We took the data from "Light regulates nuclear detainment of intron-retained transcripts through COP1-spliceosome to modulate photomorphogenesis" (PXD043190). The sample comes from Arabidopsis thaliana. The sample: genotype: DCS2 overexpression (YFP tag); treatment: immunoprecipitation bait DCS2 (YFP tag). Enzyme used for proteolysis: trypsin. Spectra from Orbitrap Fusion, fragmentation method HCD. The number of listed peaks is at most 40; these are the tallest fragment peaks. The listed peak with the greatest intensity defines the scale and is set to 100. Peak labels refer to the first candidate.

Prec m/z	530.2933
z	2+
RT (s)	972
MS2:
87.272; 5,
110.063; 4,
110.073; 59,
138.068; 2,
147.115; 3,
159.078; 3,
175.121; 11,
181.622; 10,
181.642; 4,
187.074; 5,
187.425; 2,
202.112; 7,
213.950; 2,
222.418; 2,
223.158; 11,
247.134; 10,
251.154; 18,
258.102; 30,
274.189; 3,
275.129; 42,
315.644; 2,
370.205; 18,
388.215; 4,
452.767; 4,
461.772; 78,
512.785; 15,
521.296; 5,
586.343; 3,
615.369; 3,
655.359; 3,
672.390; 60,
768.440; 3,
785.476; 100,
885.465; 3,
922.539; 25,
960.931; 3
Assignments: y7 (785.476), y8(2+) (461.772), y6 (672.390), H immonium (110.073), b2 (275.129), y8 (922.539), b3-H2O (370.205), int(HL) (251.154), y1 (175.121), int(HL-CO) (223.158), a2 (247.134), prec-H2O(2+) (521.296), b3 (388.215), y7-NH3 (768.440), y6-NH3 (655.359), y2 (274.189), y5 (615.369)
Best candidate: HHLGQNVVR 99%
PTMs: none | Error: -1.2 ppm | Share of listed intensity explained: 81% | Cleavages seen: 6 of 8 | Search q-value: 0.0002 | Neutral mass: 1058.572 Da | Termini: one end was not made by the enzyme | Order taken from the database: Q5-V7